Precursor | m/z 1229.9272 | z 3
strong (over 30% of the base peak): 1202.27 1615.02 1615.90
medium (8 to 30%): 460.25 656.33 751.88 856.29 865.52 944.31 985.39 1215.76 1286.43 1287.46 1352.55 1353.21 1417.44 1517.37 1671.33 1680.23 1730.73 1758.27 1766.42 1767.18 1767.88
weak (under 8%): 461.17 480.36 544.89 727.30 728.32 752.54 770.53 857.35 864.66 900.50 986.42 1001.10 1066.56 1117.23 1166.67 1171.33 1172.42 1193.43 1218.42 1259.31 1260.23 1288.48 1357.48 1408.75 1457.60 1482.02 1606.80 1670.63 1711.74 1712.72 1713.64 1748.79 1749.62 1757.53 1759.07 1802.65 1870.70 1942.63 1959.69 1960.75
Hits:
1. (tmt)-TEPVAEEGEDAVTMLSAPEALTEEEQEELRR | 99%
Modifications: a TMT 6/10/11-plex tag on the N-terminus | Formula: C151[13C]4H252N39[15N]O61S | Theoretical neutral mass: 3686.7672 Da | Intensity explained: 34% | Cleavages seen: 15 of 30 | Organism: Mus musculus | Neutral mass: 3686.760 Da
Fragment ions: y7^2+ 480.36 | y8^2+ 544.89 | y12^2+ 751.88 | y15^2+ 900.50 | y16^2+ 944.31 | y22^2+ 1259.31 | y24^2+ 1352.55 | y29^2+ 1615.02 | b2 460.25 | b4 656.33 | b5 727.30 | b6 856.29 | b7 985.39 | b9 1171.33 | b10 1286.43 | b11 1357.48 | b17 1959.69 | b30^2+ 1757.53 | y14-NH3 1711.74 | b16-H2O 1870.70 | b2 isotope 461.17 | b5 isotope 728.32 | b6 isotope 857.35 | b7 isotope 986.42 | b9 isotope 1172.42 | b10 isotope 1287.46 | b17 isotope 1960.75

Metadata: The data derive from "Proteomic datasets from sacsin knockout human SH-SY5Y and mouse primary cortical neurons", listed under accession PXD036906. The origin of the sample is Mus musculus. Protease: trypsin. Fragmentation | CID. Fragment tolerance: 0.5 m/z.